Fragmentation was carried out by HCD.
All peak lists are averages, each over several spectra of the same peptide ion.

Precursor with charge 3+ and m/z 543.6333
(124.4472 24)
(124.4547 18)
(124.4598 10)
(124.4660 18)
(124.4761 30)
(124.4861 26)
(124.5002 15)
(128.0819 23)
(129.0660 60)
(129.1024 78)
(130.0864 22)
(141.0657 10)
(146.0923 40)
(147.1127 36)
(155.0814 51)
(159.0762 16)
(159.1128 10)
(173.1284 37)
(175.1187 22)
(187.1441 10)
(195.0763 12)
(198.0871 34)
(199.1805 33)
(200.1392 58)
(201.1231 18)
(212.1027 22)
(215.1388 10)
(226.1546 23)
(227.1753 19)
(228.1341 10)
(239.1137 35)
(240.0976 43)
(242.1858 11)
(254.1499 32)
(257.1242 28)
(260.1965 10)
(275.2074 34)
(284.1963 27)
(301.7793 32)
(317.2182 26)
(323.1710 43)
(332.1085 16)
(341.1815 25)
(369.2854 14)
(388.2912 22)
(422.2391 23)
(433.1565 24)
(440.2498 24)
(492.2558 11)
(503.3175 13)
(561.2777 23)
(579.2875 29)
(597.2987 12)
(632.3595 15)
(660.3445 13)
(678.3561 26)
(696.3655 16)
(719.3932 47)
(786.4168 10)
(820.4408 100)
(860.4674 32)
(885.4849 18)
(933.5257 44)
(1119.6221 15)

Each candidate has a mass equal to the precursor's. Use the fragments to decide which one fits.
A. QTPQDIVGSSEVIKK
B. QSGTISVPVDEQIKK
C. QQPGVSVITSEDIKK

C, i.e. QQPGVSVITSEDIKK. Compare the matched b and y ions: 3 for A, 3 for B and 12 for C.

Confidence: 99%
Peak identities:
  129.1024 y_1-18
  130.0864 y_1-17
  147.1127 y_1
  239.1137 b_2-18
  240.0976 b_2-17
  254.1499 int(PGV)
  257.1242 b_2
  275.2074 y_2
  332.1085 int(SED)
  341.1815 int(PGVS)
  388.2912 y_3
  433.1565 int(TSED)
  440.2498 int(PGVSV)
  492.2558 b_5-18
  503.3175 y_4
  579.2875 b_6-18
  597.2987 b_6
  632.3595 y_5
  678.3561 b_7-18
  696.3655 b_7
  719.3932 y_6
  820.4408 y_7
  933.5257 y_8
  1119.6221 y_10